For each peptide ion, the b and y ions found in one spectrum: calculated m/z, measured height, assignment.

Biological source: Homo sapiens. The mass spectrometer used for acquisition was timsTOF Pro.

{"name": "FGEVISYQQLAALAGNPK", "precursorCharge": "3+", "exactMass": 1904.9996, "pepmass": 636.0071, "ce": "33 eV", "Mz": [334.140, 415.230, 433.208, 486.267, 546.292, 599.351, 670.388, 741.425, 796.388, 854.509, 924.446, 982.568, 1052.505], "abundance": [50, 65, 42, 100, 50, 25, 55, 50, 7, 58, 5, 27, 67], "ion": ["b(3)", "y(4)", "b(4)", "y(5)", "b(5)", "y(6)", "y(7)", "y(8)", "b(7)", "y(9)", "b(8)", "y(10)", "b(9)"]}

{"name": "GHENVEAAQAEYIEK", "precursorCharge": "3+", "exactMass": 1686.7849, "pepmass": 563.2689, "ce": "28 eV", "Mz": [369.164, 389.239, 404.683, 438.173, 537.242, 552.303, 666.284, 681.345, 737.321, 752.383, 808.358, 880.441, 936.417, 951.478, 1022.515, 1136.497, 1151.558], "abundance": [33, 55, 44, 74, 22, 100, 56, 44, 51, 61, 19, 18, 19, 42, 28, 10, 31], "ion": ["b(7) 2+", "y(3)", "b(8) 2+", "b(4)", "b(5)", "y(4)", "b(6)", "y(5)", "b(7)", "y(6)", "b(8)", "y(7)", "b(9)", "y(8)", "y(9)", "b(11)", "y(10)"]}

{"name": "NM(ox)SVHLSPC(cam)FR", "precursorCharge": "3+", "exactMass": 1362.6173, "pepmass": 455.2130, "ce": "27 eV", "Mz": [290.139, 322.187, 458.727, 482.218, 508.261, 579.271, 625.294, 666.303, 779.387, 916.446, 1015.514, 1102.546], "abundance": [60, 35, 13, 54, 67, 100, 51, 33, 35, 27, 37, 20], "ion": ["y(4) 2+", "y(2)", "y(7) 2+", "y(3)", "y(8) 2+", "y(4)", "y(10) 2+", "y(5)", "y(6)", "y(7)", "y(8)", "y(9)"]}

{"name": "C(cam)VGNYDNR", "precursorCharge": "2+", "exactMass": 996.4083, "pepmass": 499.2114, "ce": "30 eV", "Mz": [289.162, 317.128, 404.189, 567.252, 681.295, 738.317, 837.385], "abundance": [35, 97, 37, 44, 56, 100, 38], "ion": ["y(2)", "b(3)", "y(3)", "y(4)", "y(5)", "y(6)", "y(7)"]}